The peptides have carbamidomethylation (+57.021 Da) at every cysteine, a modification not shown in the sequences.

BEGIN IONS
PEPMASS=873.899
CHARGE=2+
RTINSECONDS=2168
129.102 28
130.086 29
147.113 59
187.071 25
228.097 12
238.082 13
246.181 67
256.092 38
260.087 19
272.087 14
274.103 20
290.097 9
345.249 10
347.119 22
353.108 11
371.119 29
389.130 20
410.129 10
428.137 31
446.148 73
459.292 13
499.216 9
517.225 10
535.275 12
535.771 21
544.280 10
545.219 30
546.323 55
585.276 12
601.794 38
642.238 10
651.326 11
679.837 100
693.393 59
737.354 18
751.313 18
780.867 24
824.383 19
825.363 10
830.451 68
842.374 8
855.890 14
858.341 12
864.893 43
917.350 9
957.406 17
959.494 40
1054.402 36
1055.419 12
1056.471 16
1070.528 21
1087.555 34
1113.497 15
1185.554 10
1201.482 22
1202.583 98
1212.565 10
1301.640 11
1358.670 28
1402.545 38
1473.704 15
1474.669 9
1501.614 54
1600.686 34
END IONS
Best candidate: [Carbamyl]-GSSNGVDQEHFSNVVK
ID confidence: 90%
Other candidates: none found
Mods: carbamylation on the N-terminus; Theoretical neutral mass: 1745.7969 Da; Intensity explained: 61%; Bonds covered: 12 of 15; From protein: Tropomodulin-3 (TMOD3, Q9NYL9); Location: 154-169; Protein's organism: Homo sapiens; Measured neutral mass: 1745.783 Da; Order taken from the database: G1-N4
Ion assignments: 129.10 (y1-H2O), 130.09 (y1-NH3), 147.11 (y1), 246.18 (y2), 345.25 (y3), 459.29 (y4), 535.28 (y9-H2O++), 535.77 (y9-NH3++), 544.28 (y9++), 546.32 (y5), 601.79 (y10++), 651.33 (y11++), 679.84 (y12++), 693.39 (y6), 751.31 (b14++), 830.45 (y7), 864.89 (precursor-H2O++), 917.35 (b9), 959.49 (y8), 1070.53 (y9-NH3), 1087.56 (y9), 1185.55 (y10-NH3), 1201.48 (b11), 1202.58 (y10), 1301.64 (y11), 1358.67 (y12), 1402.55 (b13), 1501.61 (b14), 1600.69 (b15)

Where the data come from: Taxon: Homo sapiens. The method of fragmentation was HCD.